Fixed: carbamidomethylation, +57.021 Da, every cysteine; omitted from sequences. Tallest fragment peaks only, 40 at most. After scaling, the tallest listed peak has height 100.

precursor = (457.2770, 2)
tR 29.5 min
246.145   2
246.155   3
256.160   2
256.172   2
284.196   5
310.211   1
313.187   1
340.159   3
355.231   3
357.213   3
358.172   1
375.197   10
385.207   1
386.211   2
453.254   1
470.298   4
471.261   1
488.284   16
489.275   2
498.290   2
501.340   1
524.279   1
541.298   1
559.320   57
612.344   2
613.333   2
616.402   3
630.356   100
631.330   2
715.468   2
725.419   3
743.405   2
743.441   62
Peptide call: AVIAALEAR
Match confidence: firm, 99%
Alternatives: n/a
Formula: C40H72N12O12; Theoretical neutral mass: 912.5393 Da; Error: +0.2 ppm; Intensity explained: 86%; Backbone bonds with an ion: 6 of 8; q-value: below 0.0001; Source protein: Poly(A) polymerase/tRNA-nucleotidyltransferase (CCNA_00413, A0A0H3C6S6); Residues: 19-27; Species: Caulobacter vibrioides; Observed mass: 912.539 Da; Stretches of unproven order: A1-V2, A8-R9
Peak labels: 246.155 y2 | 284.196 b3 | 355.231 b4 | 358.172 y3-NH3 | 375.197 y3 | 385.207 internal AALE | 488.284 y4 | 559.320 y5 | 612.344 y6-H2O | 613.333 y6-NH3 | 630.356 y6 | 743.441 y7

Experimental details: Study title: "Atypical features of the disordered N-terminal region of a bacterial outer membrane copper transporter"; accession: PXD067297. The sample was prepared from Caulobacter vibrioides NA1000. Recorded for this sample: strain: NA1000; medium: PYE. Digestion protease: trypsin. Spectra were acquired on timsTOF Pro.